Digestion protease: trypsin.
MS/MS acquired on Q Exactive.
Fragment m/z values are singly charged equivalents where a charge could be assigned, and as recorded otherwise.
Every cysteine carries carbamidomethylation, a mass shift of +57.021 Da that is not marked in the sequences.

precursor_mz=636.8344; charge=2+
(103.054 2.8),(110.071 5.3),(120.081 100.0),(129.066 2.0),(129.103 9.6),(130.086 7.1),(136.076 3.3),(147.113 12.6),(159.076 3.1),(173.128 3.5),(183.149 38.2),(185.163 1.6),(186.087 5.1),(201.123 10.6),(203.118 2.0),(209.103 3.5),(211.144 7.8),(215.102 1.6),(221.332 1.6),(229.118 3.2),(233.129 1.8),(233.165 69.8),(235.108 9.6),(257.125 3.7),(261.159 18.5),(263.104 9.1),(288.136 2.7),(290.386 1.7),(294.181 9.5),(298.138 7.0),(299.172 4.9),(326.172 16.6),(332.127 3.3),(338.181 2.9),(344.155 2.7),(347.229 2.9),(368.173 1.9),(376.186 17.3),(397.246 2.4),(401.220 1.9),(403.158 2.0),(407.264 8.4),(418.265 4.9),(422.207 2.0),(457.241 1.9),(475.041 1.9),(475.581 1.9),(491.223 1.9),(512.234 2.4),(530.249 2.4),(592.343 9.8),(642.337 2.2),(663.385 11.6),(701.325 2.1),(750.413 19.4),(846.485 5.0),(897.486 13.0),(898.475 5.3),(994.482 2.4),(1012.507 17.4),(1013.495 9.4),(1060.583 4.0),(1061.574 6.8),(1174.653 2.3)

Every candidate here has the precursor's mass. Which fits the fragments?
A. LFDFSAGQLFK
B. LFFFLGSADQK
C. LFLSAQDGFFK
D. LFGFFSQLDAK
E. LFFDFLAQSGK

Candidate A: LFDFSAGQLFK. Matches among the b and y ions: 10 for A, 3 for B, 4 for C, 3 for D and 4 for E.

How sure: near certain, 99%
Fragment annotation:
| m/z | ion |
|---|---|
| 147.113 | y1 +K |
| 294.181 | y2 +F |
| 407.264 | y3 +L |
| 592.343 | y5 +GQ |
| 663.385 | y6 +A |
| 750.413 | y7 +S |
| 897.486 | y8 +F |
| 1012.507 | y9 +D |
| 261.159 | b2 +LF |
| 376.186 | b3 +D |
| 129.103 | y1-18 |
| 130.086 | y1-17 |
| 994.482 | y9-18 |
| 233.165 | a2 |
| 129.066 | internal-AG |
| 159.076 | internal-SA |
| 186.087 | internal-GQ |
| 235.108 | internal-FS |
| 257.125 | internal-AGQ |
| 263.104 | internal-FD |
| 299.172 | internal-GQL |
| 344.155 | internal-SAGQ |
| 120.081 | immonium F |